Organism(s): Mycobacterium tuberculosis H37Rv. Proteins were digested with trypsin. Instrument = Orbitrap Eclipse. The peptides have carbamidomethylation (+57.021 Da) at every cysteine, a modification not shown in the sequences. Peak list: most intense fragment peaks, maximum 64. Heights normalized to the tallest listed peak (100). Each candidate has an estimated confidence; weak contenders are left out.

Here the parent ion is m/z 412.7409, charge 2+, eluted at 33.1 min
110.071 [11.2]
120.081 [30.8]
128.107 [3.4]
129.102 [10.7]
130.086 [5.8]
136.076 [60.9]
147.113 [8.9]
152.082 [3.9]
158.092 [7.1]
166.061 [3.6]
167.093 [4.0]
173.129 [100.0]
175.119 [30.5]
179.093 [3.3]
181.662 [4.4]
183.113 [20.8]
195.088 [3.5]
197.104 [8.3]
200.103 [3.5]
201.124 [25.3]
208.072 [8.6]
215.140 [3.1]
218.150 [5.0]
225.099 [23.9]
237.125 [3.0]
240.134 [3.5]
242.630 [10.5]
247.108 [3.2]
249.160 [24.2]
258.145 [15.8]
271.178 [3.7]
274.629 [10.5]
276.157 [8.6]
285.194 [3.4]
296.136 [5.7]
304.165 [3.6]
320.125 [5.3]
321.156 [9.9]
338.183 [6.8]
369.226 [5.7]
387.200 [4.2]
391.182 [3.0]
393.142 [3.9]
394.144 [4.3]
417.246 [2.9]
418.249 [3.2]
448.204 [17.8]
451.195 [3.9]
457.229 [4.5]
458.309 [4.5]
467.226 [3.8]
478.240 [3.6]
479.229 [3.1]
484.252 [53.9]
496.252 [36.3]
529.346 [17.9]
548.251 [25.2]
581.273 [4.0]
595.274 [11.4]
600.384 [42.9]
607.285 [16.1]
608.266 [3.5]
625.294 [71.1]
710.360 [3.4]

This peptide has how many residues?
Residues: 8.

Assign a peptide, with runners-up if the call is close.
SHAAGLLR, high

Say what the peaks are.
m/z 600.384: y6
m/z 175.119: y1
m/z 225.099: b2
m/z 529.346: y5
m/z 110.071: Imm-H
m/z 197.104: a2
m/z 158.092: y1-NH3
m/z 369.226: y7^2+
m/z 296.136: b3
m/z 458.309: y4
m/z 271.178: y2-NH3

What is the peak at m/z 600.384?
m/z 600.384 is identified as y6, representing the last 6 residues (AAGLLR), charge 1+.

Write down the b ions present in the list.
b2 and b3.